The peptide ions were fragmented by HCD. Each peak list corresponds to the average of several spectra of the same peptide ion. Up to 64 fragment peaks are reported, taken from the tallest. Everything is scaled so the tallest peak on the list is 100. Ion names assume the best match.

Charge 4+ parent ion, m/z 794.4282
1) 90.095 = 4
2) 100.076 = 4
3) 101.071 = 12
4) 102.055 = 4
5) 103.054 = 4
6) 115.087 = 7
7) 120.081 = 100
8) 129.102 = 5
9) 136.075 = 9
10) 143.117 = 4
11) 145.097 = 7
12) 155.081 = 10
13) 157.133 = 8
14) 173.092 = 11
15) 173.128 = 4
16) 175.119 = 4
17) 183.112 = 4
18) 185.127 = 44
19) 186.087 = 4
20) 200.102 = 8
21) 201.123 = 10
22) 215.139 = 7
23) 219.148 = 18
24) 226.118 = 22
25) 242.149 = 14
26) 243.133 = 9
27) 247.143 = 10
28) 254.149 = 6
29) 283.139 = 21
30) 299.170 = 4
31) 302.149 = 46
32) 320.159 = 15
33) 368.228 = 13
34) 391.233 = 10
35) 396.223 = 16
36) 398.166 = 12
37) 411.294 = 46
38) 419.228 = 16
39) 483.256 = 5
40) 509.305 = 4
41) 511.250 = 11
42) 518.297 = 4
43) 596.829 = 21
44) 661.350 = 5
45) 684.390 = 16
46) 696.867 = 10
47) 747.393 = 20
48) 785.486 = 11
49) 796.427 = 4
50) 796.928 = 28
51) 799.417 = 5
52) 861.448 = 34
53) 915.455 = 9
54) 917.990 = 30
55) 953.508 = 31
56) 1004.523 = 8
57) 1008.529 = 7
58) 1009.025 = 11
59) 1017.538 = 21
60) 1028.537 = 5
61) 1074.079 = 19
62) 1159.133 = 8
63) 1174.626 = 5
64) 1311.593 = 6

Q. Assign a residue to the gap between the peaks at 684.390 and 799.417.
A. That is a gap of 115.027, so it matches aspartate (D) (residue mass 115.027).

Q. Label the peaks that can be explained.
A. 185.13 [y1], 411.29 [y3], 684.39 [y6], 799.42 [y7], 596.83 [y11²⁺], 661.35 [y12²⁺], 696.87 [y13²⁺], 747.39 [y14²⁺], 796.93 [y15²⁺], 861.45 [y16²⁺], 917.99 [y17²⁺], 953.51 [y18²⁺], 1017.54 [y19²⁺], 1074.08 [y20²⁺], 1159.13 [y22²⁺], 173.09 [b2], 320.16 [b3], 419.23 [b4], 518.30 [b5], 915.46 [b9], 1028.54 [b10], 1008.53 [y19-H2O²⁺], 1009.03 [y19-NH3²⁺], 155.08 [b2-H2O], 302.15 [b3-H2O], 145.10 [a2], 391.23 [a4], 173.13 [internal VT-CO], 183.11 [internal VT-H2O], 186.09 [internal QG], 200.10 [internal QA], 201.12 [internal VT], 215.14 [internal IE-CO], 219.15 [internal FV-CO], 226.12 [internal PQ], 242.15 [internal IQ], 243.13 [internal IE], 247.14 [internal FV], 283.14 [internal PQG], 299.17 [internal QGI], 396.22 [internal PQGI], 398.17 [internal DPQG], 509.31 [internal PQGII], 101.07 [imm Q], 102.06 [imm E], 120.08 [imm F]

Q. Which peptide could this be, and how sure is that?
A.
  ATFVVDPQGIIQAIEVTAEGIGR[Label:13C(6)15N(4)]DASDLLR[Label:13C(6)15N(4)] (0.99)

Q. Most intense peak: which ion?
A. The signal at m/z 120.081 is annotated imm F: the immonium ion of phenylalanine.

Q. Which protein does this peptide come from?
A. Alkyl hydroperoxide reductase C (ahpC, P0AE08), residues 121 to 150.